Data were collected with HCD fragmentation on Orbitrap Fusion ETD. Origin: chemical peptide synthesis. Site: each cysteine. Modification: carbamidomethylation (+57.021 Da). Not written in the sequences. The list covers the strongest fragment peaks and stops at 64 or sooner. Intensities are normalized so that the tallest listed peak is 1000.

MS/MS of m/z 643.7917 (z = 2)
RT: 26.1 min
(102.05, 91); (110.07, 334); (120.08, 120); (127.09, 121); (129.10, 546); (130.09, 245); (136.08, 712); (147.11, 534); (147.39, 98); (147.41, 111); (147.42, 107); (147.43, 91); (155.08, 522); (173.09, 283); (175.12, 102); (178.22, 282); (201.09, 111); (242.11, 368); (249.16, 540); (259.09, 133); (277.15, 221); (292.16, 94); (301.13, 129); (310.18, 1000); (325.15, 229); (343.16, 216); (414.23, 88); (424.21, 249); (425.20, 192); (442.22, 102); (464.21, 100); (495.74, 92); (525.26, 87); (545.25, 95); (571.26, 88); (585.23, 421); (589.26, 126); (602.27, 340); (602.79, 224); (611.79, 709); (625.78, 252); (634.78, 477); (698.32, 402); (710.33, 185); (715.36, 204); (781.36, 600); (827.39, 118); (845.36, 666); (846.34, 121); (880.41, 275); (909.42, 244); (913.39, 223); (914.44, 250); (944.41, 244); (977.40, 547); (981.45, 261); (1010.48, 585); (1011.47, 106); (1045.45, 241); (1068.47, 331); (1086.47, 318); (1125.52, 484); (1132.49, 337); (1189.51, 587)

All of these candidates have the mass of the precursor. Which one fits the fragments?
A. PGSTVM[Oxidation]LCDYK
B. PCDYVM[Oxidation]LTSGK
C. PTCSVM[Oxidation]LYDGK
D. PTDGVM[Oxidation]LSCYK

PGSTVM[Oxidation]LCDYK, choice A. Matched b and y ions: 16 for A, 3 for B, 3 for C and 4 for D.

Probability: 0.99
Annotated peaks:
- y2, 310.18
- immonium Y, 136.08
- p-CH4SO(2+), 611.79
- y6, 845.36
- y10, 1189.51
- b9, 977.40
- y1-H2O, 129.10
- y1, 147.11
- b2, 155.08
- y10-CH4SO, 1125.52
- p-H2O(2+), 634.78
- y4, 585.23
- y5, 698.32
- b3, 242.11
- y9, 1132.49
- b5-H2O, 424.21
- y1-NH3, 130.09
- y7, 944.41
- y8, 1045.45
- b4-H2O, 325.15
- b9-CH4SO, 913.39
- b4, 343.16
- y3, 425.20
- b6, 589.26
- a2, 127.09
- b5, 442.22
- y7-NH3(2+), 464.21
- y2-H2O, 292.16
- b6-H2O, 571.26
- a5, 414.23
- b6-CH4SO, 525.26